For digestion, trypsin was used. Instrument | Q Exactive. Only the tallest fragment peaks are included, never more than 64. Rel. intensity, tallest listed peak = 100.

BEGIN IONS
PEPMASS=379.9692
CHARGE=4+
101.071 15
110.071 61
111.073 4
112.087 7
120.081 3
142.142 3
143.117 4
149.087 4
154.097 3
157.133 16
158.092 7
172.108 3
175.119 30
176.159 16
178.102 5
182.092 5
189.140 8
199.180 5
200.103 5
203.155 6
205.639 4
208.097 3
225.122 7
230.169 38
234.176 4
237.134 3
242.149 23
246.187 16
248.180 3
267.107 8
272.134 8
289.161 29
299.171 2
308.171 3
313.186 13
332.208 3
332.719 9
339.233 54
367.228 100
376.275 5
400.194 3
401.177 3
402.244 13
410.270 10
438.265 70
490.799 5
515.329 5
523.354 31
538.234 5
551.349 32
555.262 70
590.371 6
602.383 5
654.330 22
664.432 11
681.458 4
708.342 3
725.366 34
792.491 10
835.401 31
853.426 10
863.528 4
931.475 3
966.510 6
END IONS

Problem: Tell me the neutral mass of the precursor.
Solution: 1515.848 Da, the result of (m/z minus 1.00728) times 4.

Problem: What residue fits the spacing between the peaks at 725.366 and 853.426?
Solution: The match is glutamine (Q): gap 128.060, residue mass 128.059.

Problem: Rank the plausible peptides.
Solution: (+229.16)-HAILQAVHENR
Confidence in the match: confident, 99%

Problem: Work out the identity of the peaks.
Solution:
367.228,b1
555.262,y4
438.265,b2
110.071,H immonium
339.233,a1
230.169,whole tag
725.366,y6
551.349,b3
523.354,a3
175.119,y1
289.161,y2
242.149,internal-LQ
654.330,y5
101.071,Q immonium
313.186,internal-LQA
664.432,b4
792.491,b5
410.270,a2
853.426,y7
332.719,b4^2
267.107,internal-HE
272.134,y2-17
158.092,y1-17
112.087,R-17 immonium
966.510,y8
200.103,internal-QA
538.234,y4-17
863.528,b6
111.073,H immonium 13C
172.108,internal-QA-28
400.194,y3-18
308.171,internal-AVH
237.134,internal-VH
401.177,y3-17
708.342,y6-17
299.171,internal-QAV

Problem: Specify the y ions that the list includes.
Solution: y1, y2, y4, y5, y6, y7 and y8.

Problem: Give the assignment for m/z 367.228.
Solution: The annotation at m/z 367.228 is b1, which stands for the first residue (H), charge 1+.

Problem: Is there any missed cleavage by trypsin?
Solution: No.

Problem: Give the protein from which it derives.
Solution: RNA helicase (NEMVEDRAFT_v1g121518, A7SKC5), residues 249 to 259.